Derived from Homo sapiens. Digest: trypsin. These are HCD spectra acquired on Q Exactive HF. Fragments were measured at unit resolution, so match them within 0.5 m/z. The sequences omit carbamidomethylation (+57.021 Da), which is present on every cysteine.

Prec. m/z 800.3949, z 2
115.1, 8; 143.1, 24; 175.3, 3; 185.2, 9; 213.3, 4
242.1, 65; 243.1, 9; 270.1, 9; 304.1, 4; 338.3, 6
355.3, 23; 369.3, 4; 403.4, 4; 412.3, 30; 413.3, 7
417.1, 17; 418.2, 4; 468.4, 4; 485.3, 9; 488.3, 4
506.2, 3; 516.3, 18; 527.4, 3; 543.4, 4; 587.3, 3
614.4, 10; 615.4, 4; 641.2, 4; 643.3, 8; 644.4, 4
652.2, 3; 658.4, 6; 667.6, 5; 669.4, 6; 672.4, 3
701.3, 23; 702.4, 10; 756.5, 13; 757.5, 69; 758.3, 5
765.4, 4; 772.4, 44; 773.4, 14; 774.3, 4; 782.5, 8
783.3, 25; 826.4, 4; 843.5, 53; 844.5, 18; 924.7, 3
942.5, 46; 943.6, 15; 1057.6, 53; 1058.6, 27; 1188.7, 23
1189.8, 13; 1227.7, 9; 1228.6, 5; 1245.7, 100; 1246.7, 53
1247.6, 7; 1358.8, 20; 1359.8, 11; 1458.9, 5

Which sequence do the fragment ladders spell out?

Neutral precursor mass: 1598.775 Da, from m/z 800.3949 at charge 2+.

y-ion series, C-terminus onward, starting at 19.018 (water plus a proton):
y1 175.3: +156.3 = R
y2 338.3: +163.0 = Y
y3 485.3: +147.0 = F
y4 614.4: +129.1 = E
y5 701.3: +86.9 = S
y6 772.4: +71.1 = A
y7 843.5: +71.1 = A
y8 942.5: +99.0 = V
y9 1057.6: +115.1 = D
y10 1188.7: +131.1 = M
y11 1245.7: +57.0 = G
y12 1358.8: +113.1 = L/I
What is left from the last y ion to MH+: 241.0 = a gap that could be K/Q + L/I

Beginning at a proton (1.007), read the b ions from the N-terminus:
b(n) 143.1: +142.1 = tentatively A + A
b(n) 242.1: +99.0 = V
b(n) 355.3: +113.2 = L/I
b(n) 412.3: +57.0 = G
b(n) 543.4: +131.1 = M
b(n) 658.4: +115.0 = D
b(n) 757.5: +99.1 = V

What the steps support is (142.1 Da)VLGMDVAASEFYR; they leave the rest open. L = Leu or Ile.

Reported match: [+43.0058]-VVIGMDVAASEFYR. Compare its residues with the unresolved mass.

[+43.0058]-V accounts for the 142.1 gap (calc. 142.074).
Peptide mass: 1598.776 Da (calculated).

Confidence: 90%
Assigned peaks: 175.3 = y1+, 338.3 = y2+, 485.3 = y3+, 614.4 = y4+, 701.3 = y5+, 772.4 = y6+, 843.5 = y7+, 942.5 = y8+, 1057.6 = y9+, 1188.7 = y10+, 1245.7 = y11+, 1358.8 = y12+, 143.1 = b1+, 242.1 = b2+, 355.3 = b3+, 412.3 = b4+, 543.4 = b5+, 658.4 = b6+, 757.5 = b7+, 468.4 = y3-NH3+, 826.4 = y7-NH3+, 1227.7 = y11-H2O+, 115.1 = a1+, 413.3 = b4+ isotope, 615.4 = y4+ isotope, 702.4 = y5+ isotope, 773.4 = y6+ isotope, 844.5 = y7+ isotope, 943.6 = y8+ isotope, 1058.6 = y9+ isotope, 1189.8 = y10+ isotope, 1246.7 = y11+ isotope, 1359.8 = y12+ isotope